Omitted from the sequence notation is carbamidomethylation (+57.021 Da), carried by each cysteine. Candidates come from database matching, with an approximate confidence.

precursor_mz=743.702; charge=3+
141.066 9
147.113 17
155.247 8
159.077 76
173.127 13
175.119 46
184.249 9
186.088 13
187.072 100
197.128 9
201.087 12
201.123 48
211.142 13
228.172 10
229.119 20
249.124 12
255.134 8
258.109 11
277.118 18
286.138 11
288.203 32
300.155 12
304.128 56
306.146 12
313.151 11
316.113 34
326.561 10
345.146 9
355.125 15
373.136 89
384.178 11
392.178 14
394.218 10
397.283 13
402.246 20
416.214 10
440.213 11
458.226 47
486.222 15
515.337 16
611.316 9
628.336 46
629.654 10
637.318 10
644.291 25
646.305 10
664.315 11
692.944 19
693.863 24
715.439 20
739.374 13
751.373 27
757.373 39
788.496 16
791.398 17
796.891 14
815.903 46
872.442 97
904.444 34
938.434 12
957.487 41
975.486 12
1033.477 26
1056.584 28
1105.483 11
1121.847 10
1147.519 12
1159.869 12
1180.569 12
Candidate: DAEGILEDLQSYRGAGHEIR, firm, 99%
PTMs: none; Chemical formula: C94H149N29O34; Matched intensity: 54%; Bond coverage: 12 of 19; Source protein: CYFIP-related Rac1 interactor B (CYRIB, Q2KJI3); Species: Bos taurus
Annotated peaks:
175.119	y1
288.203	y2
611.316	y5
739.374	y7
637.318	y11(2+)
693.863	y12(2+)
751.373	y13(2+)
815.903	y14(2+)
872.442	y15(2+)
957.487	y17(2+)
187.072	b2
316.113	b3
373.136	b4
486.222	b5
355.125	b4-H2O
938.434	b9-H2O
159.077	a2
458.226	a5
186.088	GAG internal
201.087	AE internal
201.123	DL-CO internal
229.119	DL internal
258.109	AEG internal
300.155	EGI internal

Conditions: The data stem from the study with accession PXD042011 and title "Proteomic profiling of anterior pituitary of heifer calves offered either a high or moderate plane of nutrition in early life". Species sampled: Bos taurus. The sample: material: anterior pituitary; time: 21 weeks of age. The digestion used trypsin. Fragmentation was carried out by HCD, with Q Exactive HF as the instrument.